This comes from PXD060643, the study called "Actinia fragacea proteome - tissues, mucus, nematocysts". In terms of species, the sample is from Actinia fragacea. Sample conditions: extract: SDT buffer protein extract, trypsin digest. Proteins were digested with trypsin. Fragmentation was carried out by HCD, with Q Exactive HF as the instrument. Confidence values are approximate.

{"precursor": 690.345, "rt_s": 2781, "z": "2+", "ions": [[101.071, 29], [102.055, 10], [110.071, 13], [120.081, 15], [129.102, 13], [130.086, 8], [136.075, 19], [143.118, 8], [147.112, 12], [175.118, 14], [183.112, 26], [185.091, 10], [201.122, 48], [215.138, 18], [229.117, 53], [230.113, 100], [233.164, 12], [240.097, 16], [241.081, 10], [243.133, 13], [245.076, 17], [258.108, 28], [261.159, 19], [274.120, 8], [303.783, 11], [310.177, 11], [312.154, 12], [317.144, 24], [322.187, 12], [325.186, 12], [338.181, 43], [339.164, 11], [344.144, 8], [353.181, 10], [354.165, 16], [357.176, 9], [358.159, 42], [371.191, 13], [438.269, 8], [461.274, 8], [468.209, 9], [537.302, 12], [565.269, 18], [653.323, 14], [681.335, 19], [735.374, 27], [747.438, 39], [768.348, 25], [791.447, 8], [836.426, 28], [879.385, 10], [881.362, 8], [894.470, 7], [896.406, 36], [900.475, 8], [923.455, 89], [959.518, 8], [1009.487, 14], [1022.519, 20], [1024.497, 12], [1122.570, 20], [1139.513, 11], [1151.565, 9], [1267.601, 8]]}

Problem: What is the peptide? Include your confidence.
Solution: QELLQDSLDYR
ID confidence: 99%

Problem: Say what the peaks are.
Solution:
a1	101.07
E immonium	102.06
Y immonium	136.08
y1	175.12
a2	230.11
b2-18	240.10
b2-17	241.08
b2	258.11
y2	338.18
b3-18	353.18
b3-17	354.17
internal-LQD	357.18
b3	371.19
y5	653.32
precursor-18(2+)	681.34
y6	768.35
y7-17	879.39
y7	896.41
y8	1009.49
b9-18	1024.50
y9	1122.57

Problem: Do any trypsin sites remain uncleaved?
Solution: None.